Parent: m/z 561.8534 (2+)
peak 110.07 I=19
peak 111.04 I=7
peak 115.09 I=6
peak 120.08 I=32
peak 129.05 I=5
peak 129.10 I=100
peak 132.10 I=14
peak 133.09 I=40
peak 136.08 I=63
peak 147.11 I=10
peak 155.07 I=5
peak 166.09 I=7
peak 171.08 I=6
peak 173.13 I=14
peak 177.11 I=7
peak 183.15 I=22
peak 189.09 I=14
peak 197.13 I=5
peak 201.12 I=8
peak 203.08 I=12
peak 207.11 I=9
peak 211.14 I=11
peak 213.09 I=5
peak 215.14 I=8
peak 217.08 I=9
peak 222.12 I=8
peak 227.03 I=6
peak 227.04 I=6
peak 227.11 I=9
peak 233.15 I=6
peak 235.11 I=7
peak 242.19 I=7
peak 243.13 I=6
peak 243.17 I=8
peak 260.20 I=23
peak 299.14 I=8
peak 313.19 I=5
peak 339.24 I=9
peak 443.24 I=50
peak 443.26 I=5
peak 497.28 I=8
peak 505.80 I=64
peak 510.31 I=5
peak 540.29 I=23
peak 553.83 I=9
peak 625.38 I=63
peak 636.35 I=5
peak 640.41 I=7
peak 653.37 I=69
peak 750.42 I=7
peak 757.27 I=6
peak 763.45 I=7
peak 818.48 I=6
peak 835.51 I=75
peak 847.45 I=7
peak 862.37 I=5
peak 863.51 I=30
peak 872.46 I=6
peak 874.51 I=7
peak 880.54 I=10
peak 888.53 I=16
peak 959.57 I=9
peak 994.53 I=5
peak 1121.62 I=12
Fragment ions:
* 835.51 = a8
* 653.37 = b6
* 625.38 = a6
* 443.24 = b4
* 863.51 = b8
* 260.20 = y2
* 540.29 = b5
* 132.10 = y1
* 227.11 = b2-NH3
* 339.24 = internal PLK
* 243.17 = y2-NH3
* 242.19 = y2-H2O
* 750.42 = b7
* 636.35 = b6-NH3
Rank 1: RSAQPLPLKI (99%)
PTMs: none | Formula: C51H91N15O13 | Calculated monoisotopic mass: 1121.6921 Da | Mass error: +0.2 ppm | Intensity explained: 37% | Bonds covered: 6 of 9 | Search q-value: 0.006 | Observed mass: 1121.692 Da

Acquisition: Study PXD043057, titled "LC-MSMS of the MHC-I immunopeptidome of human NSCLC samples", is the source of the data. Material from Homo sapiens was analysed. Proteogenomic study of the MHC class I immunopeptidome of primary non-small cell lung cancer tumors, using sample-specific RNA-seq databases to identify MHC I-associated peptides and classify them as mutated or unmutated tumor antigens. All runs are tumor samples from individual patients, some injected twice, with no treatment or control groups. No digest: the peptides were measured without adding a protease. Spectra were acquired on orbitrap.